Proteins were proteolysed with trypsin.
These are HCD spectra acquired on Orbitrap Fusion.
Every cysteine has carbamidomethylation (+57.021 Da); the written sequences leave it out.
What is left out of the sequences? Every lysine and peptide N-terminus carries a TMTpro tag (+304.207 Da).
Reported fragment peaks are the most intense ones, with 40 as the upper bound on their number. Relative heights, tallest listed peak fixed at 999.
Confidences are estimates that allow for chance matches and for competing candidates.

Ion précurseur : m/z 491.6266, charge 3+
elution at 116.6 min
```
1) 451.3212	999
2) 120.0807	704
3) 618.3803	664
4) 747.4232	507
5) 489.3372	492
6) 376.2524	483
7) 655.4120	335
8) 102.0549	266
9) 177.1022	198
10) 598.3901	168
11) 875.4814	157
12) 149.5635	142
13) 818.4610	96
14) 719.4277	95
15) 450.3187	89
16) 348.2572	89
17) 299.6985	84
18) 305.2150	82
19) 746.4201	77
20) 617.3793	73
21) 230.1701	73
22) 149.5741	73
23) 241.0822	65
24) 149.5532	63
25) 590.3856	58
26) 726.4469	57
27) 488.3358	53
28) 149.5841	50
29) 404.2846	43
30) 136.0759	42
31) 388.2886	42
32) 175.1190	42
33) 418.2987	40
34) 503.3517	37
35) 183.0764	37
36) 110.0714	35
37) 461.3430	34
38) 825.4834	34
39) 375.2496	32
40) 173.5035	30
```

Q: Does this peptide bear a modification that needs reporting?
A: None to report.

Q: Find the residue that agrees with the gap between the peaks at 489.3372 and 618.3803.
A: A difference of 129.0431 is observed; it matches glutamate (E), residue mass 129.0426.

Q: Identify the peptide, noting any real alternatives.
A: {"ALEEAGFK": "firm"}

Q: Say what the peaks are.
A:
y1 451.3212
imm(F) 120.0807
b3 618.3803
b4 747.4232
b2 489.3372
b1 376.2524
y3 655.4120
imm(E) 102.0549
y2 598.3901
b6 875.4814
b5 818.4610
a4 719.4277
a1 348.2572
y2 2+ 299.6985
intact tag 305.2150
a3 590.3856
y4 726.4469
a2 461.3430

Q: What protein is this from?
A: Calpain-2 catalytic subunit (Capn2, O08529), residues 630 to 637.